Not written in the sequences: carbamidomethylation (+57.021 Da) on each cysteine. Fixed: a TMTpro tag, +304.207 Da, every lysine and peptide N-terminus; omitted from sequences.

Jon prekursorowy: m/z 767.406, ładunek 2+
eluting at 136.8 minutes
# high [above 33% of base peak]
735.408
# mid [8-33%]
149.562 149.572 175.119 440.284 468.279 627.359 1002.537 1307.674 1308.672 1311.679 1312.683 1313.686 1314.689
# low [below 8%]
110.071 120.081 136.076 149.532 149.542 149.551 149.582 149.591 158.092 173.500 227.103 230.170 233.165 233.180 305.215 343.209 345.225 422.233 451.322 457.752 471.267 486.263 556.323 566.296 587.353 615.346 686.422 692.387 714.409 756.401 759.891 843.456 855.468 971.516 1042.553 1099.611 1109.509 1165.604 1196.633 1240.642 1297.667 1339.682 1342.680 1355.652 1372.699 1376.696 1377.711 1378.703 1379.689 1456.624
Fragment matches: 175.119 -> y1 +R, 345.225 -> y3 +AV, 468.279 -> b1 +Y, 615.346 -> b2 +F, 714.409 -> b3 +V, 843.456 -> b4 +E, 971.516 -> b6 +AG, 1042.553 -> b7 +A, 158.092 -> y1-NH3, 556.323 -> y6-CH4SO, 627.359 -> y7-CH4SO, 756.401 -> y8-CH4SO, 855.468 -> y9-CH4SO, 1002.537 -> y10-CH4SO, 1196.633 -> b9-CH4SO, 440.284 -> a1, 587.353 -> a2, 686.422 -> a3, 735.408 -> p-CH4SO++, 120.081 -> imm F, 136.076 -> imm Y, 305.215 -> whole tag
Likeliest peptide: YFVEAGAM[Oxidation]AVR
Probability: 99%
Formula: C63[13C]7H109N15[15N]2O19S; Calculated monoisotopic mass: 1532.7982 Da; Share of listed intensity explained: 46%; Cleavages seen: 8 of 10; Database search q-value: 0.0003; Order not fixed by the main ion series: A5-G6, A9-V10

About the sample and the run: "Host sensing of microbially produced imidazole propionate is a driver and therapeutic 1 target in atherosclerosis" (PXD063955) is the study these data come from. Material from Mus musculus was analysed. Enzymatic digestion was performed using trypsin. Recorded with HCD fragmentation (instrument: Orbitrap Fusion).